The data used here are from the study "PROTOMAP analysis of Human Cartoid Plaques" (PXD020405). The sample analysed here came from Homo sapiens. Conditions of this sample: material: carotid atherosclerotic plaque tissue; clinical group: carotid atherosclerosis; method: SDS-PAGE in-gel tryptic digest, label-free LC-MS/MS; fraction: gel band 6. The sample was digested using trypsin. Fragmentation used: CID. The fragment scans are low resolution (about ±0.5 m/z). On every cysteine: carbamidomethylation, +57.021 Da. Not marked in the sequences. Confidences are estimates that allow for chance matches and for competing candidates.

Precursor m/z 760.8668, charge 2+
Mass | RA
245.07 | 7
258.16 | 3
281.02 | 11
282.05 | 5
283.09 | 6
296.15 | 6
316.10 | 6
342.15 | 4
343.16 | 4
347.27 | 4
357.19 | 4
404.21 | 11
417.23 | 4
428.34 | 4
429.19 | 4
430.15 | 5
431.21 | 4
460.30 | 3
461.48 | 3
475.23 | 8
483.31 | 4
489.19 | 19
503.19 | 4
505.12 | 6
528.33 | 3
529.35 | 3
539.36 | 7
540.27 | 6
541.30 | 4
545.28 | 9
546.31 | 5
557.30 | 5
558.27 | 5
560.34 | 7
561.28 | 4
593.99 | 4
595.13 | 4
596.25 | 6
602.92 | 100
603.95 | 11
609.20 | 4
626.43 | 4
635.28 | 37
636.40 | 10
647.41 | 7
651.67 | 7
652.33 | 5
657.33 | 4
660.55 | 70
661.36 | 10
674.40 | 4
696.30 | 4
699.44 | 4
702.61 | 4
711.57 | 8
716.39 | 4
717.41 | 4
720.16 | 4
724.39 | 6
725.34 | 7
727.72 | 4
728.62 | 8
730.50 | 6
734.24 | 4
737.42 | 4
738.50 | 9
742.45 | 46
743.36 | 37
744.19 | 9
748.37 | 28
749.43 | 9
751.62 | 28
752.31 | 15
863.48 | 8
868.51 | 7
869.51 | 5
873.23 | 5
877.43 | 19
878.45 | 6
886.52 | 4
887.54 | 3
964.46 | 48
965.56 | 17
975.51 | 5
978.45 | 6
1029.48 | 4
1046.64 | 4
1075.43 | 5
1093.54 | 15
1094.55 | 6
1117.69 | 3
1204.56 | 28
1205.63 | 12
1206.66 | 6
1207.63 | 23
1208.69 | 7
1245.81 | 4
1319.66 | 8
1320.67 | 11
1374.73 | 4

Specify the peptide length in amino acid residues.
Residue count: 14.

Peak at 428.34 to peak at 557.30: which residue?
The step is 128.96; glutamate (E) has residue mass 129.04 and matches it.

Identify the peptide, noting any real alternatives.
{"VTLNESEICAGAEK": "99%"}

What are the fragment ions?
y2-H2O: 258.16
b3-H2O: 296.15
y3: 347.27
y4: 404.21
b4: 428.34
y5: 475.23
a5: 529.35
b5-H2O: 539.36
b5: 557.30
b6-H2O: 626.43
y6: 635.28
y6 13C: 636.40
y12++: 660.55
y13++: 711.57
y7: 748.37
y7 13C: 749.43
b8-H2O: 868.51
y8: 877.43
y8 13C: 878.45
b8: 886.52
y9: 964.46
y9 13C: 965.56
b9-NH3: 1029.48
b9: 1046.64
y10-H2O: 1075.43
y10: 1093.54
y10 13C: 1094.55
y11: 1207.63
y11 13C: 1208.69
y12: 1320.67
b13: 1374.73

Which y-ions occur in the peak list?
y3, y4, y5, y6, y7, y8, y9, y10, y11, y12 and y13.